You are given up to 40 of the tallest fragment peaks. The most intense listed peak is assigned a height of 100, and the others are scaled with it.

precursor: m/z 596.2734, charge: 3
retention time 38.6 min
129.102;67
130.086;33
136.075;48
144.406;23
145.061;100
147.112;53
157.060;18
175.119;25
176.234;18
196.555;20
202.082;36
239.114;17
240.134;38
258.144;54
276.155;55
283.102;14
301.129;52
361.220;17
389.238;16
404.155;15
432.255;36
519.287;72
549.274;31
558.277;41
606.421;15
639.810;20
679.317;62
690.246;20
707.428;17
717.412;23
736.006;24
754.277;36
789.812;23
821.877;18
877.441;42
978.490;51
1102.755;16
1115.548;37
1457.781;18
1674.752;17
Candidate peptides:
  SGSNYYHTC[+57.0215]GGTLIEK (0.99)
PTMs: carbamidomethylation on C9 | Elemental formula: C76H115N21O27S | Monoisotopic mass: 1785.7992 Da | Bond coverage: 9 of 15 | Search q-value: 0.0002 | Protein match: pancreatic elastase (CELA1, A0A671UDT7) | Location: 53-68 | Observed mass: 1785.798 Da | Order not shown by the fragments: S1-G2, S3-Y5, G10-L13
What each peak is: 145.06 (b2), 129.10 (y1-H2O), 276.16 (y2), 258.14 (y2-H2O), 147.11 (y1), 301.13 (int(YH)), 978.49 (y9), 136.08 (immonium Y), 877.44 (y8), 558.28 (y10^2), 1115.55 (y10), 202.08 (int(SN)), 130.09 (y1-NH3), 549.27 (y10-H2O^2), 717.41 (y7), 639.81 (y11^2), 821.88 (y14^2), 239.11 (int(HT)), 389.24 (y3)
Apparently also in the isolation window: GLGEHDC[+57.0215]DHNEDAGVVC[+57.0215]SASVR (4+), giving 175.12 (y1), 361.22 (y3), 432.26 (y4), 519.29 (y5), 679.32 (y6)

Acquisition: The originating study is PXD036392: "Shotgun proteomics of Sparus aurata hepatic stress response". organism=Sparus aurata. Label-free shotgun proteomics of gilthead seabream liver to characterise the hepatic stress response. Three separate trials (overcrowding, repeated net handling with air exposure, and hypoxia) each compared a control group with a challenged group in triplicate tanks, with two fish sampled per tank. Conditions of this sample: material: liver; trial: net handling; time: 45 days. Enzymatic digestion was performed using trypsin. The experiment used Q Exactive as its mass spectrometer.